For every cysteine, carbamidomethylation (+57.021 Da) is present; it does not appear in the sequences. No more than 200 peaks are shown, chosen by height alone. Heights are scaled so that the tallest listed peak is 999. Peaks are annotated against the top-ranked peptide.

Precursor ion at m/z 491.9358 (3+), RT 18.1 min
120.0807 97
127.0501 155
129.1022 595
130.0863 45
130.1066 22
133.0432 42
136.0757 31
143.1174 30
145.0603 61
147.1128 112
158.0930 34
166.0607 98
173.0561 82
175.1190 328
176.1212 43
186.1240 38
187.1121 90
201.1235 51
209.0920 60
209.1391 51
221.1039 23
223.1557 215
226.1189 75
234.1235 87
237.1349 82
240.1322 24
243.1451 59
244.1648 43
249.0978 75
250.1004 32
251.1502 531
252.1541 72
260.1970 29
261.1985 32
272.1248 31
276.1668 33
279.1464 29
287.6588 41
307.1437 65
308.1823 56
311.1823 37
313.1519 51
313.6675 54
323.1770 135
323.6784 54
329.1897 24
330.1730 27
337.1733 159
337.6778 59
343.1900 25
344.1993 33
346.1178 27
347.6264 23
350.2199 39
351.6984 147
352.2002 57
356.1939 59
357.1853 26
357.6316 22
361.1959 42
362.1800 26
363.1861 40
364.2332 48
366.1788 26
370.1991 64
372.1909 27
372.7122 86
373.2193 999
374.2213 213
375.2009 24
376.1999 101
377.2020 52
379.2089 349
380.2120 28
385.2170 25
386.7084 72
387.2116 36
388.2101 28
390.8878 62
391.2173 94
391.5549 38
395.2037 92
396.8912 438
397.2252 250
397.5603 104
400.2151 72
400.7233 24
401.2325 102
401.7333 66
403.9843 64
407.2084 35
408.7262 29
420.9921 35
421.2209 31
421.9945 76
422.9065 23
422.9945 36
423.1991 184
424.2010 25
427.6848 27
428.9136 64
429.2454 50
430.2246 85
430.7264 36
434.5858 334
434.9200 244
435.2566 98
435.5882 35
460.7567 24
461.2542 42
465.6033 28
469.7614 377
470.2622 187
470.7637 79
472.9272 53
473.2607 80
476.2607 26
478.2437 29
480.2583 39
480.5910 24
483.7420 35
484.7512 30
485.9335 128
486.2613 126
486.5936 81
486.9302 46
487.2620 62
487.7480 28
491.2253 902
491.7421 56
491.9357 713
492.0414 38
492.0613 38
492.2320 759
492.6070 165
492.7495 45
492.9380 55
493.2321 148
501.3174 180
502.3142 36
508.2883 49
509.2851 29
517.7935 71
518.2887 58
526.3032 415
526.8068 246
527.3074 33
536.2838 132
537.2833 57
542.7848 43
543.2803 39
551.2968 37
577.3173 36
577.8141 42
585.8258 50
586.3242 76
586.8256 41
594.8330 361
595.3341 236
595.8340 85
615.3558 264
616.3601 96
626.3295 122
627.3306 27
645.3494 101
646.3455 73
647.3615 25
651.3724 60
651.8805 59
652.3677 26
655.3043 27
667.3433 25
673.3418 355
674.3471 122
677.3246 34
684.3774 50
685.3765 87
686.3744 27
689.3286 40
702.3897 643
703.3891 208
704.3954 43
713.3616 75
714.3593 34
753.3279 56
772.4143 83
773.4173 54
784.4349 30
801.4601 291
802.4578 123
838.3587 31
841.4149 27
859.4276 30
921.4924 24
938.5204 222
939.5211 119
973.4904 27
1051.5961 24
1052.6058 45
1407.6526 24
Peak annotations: 175.1190 is y1; 276.1668 is y2; 373.2193 is y3; 187.1121 is y3²⁺; 501.3174 is y4; 615.3558 is y5; 308.1823 is y5²⁺; 702.3897 is y6; 351.6984 is y6²⁺; 801.4601 is y7; 401.2325 is y7²⁺; 938.5204 is y8; 469.7614 is y8²⁺; 1051.5961 is y9; 526.3032 is y9²⁺; 594.8330 is y10²⁺; 396.8912 is y10³⁺; 651.3724 is y11²⁺; 434.5858 is y11³⁺; 472.9272 is y12³⁺; 173.0561 is b2; 423.1991 is b4; 536.2838 is b5; 673.3418 is b6; 337.1733 is b6²⁺; 772.4143 is b7; 386.7084 is b7²⁺; 430.2246 is b8²⁺; 973.4904 is b9; 551.2968 is b10²⁺; 158.0930 is y1-NH3; 356.1939 is y3-NH3; 684.3774 is y6-H2O; 784.4349 is y7-NH3; 921.4924 is y8-NH3; 460.7567 is y8-H2O²⁺; 461.2542 is y8-NH3²⁺; 517.7935 is y9-NH3²⁺; 585.8258 is y10-H2O²⁺; 586.3242 is y10-NH3²⁺; 421.2209 is b8-H2O²⁺; 478.2437 is b9-H2O²⁺; 542.7848 is b10-NH3²⁺; 145.0603 is a2; 395.2037 is a4; 508.2883 is a5; 645.3494 is a6; 485.9335 is prec-H2O³⁺; 486.2613 is prec-NH3³⁺; 491.9357 is prec³⁺; 209.1391 is internal HV-CO; 223.1557 is internal IH-CO; 237.1349 is internal HV; 243.1451 is internal NK; 251.1502 is internal IH; 350.2199 is internal LHV; 364.2332 is internal IHL; 366.1788 is internal DIH; 388.2101 is internal HLH; 429.2454 is internal VSNK; 176.1212 is y1+i; 252.1541 is internal IH+i; 337.6778 is b6²⁺+i; 352.2002 is y6²⁺+i; 374.2213 is y3+i; 387.2116 is b7²⁺+i; 397.2252 is y10³⁺+i; 397.5603 is y10³⁺+2i; 401.7333 is y7²⁺+i; 424.2010 is b4+i; 430.7264 is b8²⁺+i; 434.9200 is y11³⁺+i; 435.2566 is y11³⁺+2i; 435.5882 is y11³⁺+3i; 470.2622 is y8²⁺+i; 470.7637 is y8²⁺+2i; 473.2607 is y12³⁺+i; 486.5936 is prec-NH3³⁺+i; 486.9302 is prec-NH3³⁺+2i; 487.2620 is prec-NH3³⁺+3i; 526.8068 is y9²⁺+i; 527.3074 is y9²⁺+2i; 537.2833 is b5+i; 586.8256 is y10-NH3²⁺+i; 595.3341 is y10²⁺+i; 595.8340 is y10²⁺+2i; 616.3601 is y5+i; 674.3471 is b6+i; 703.3891 is y6+i; 704.3954 is y6+2i; 773.4173 is b7+i; 802.4578 is y7+i; 939.5211 is y8+i
Likeliest peptide: GDIHLHVSNKPTR (99%)
Chemical formula: C63H104N22O19
Monoisotopic mass: 1472.7848 Da
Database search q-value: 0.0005
Precursor neutral mass: 1472.786 Da

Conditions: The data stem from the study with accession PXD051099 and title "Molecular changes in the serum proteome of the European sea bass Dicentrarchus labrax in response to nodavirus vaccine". The sample analysed here came from Dicentrarchus labrax. Digestion protease: trypsin. Spectra from Orbitrap Exploris 480.